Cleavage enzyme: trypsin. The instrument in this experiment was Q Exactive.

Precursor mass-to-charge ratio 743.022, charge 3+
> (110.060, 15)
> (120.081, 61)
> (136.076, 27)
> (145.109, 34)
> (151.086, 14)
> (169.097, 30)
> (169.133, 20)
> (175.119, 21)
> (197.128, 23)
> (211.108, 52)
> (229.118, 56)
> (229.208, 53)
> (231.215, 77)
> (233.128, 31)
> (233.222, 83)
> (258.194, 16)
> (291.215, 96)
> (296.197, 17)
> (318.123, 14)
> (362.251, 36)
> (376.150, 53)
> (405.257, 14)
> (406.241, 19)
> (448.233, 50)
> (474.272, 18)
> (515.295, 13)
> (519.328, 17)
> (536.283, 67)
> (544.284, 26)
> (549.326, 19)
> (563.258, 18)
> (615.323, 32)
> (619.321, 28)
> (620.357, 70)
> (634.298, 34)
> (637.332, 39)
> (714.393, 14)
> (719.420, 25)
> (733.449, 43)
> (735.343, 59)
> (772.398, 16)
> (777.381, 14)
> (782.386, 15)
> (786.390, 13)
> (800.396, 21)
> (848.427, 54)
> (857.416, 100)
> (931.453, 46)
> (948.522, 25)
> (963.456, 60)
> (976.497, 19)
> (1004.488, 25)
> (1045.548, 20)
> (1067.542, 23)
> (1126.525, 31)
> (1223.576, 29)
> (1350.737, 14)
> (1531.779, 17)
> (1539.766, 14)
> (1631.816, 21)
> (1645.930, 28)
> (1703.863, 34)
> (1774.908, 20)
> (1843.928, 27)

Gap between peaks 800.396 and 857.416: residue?
They sit 57.020 apart, and that matches glycine (G) (residue mass 57.021).

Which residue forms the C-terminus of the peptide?
R = arginine.

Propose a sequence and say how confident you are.
[iTRAQ4plex]-LYDTYGFPYDLTADIC[Carbamidomethyl]R
Match probability: 0.99

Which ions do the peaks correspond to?
120.081 -> immonium F, 136.076 -> immonium Y, 145.109 -> intact tag, 175.119 -> y1+, 258.194 -> b1+, 318.123 -> y2-NH3+, 376.150 -> internal PYD, 448.233 -> y3+, 536.283 -> b3+, 563.258 -> y4+, 619.321 -> b4-H2O+, 634.298 -> y5+, 637.332 -> b4+, 735.343 -> y6+, 772.398 -> a5+, 782.386 -> b5-H2O+, 800.396 -> b5+, 848.427 -> y7+, 857.416 -> b6+, 963.456 -> y8+, 1004.488 -> b7+, 1126.525 -> y9+, 1223.576 -> y10+

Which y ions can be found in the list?
y1, y3, y4, y5, y6, y7, y8, y9 and y10.

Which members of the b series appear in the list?
b1, b3, b4, b5, b6 and b7.

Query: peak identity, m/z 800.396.
m/z: 800.396 | Ion: b5+ | Description: the first 5 residues (LYDTY), charge 1+

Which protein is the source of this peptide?
Alanine--tRNA ligase (alaS, Q5F7C4), residues 396 to 412.